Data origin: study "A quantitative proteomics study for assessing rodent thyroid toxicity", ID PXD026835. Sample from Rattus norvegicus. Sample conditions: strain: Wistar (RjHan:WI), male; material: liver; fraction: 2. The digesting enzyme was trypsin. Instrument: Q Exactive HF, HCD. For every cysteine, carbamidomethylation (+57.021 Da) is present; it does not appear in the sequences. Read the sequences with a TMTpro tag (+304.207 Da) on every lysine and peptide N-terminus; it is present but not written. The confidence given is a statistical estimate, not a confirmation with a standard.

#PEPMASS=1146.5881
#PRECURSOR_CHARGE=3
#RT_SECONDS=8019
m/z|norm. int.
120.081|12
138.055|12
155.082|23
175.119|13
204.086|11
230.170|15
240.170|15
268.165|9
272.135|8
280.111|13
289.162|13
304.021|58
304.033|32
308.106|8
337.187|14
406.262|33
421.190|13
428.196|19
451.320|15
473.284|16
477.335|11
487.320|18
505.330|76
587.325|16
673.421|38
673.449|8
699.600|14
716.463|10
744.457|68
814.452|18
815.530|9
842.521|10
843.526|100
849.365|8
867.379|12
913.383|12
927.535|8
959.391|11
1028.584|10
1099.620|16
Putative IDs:
* TVPAAVPGICFLSGGM[Oxidation]SEEDATLNLNAINR (0.90)
Mods: oxidation on M16 | Formula: C141[13C]7H242N38[15N]2O49S2 | Explained intensity: 70% | Bonds covered: 13 of 29 | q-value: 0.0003 | Protein's organism: Rattus norvegicus | Order not shown by the fragments: P3-A4, P7-D20, N24-L25, A27-I28
Interpreted peaks:
* 120.081 = Imm-F
* 155.082 = int. PG
* 175.119 = y1+
* 268.165 = int. VPA
* 272.135 = y2-NH3+
* 280.111 = int. CF-CO
* 289.162 = y2+
* 308.106 = int. CF
* 406.262 = b1+
* 421.190 = int. ICF
* 428.196 = int. PGIC
* 473.284 = y4+
* 477.335 = a2+
* 487.320 = b2-H2O+
* 505.330 = b2+
* 587.325 = y5+
* 673.421 = b4+
* 716.463 = a5+
* 744.457 = b5+
* 814.452 = y7+
* 815.530 = a6+
* 843.526 = b6+
* 927.535 = y8+
* 1028.584 = y9+
* 1099.620 = y10+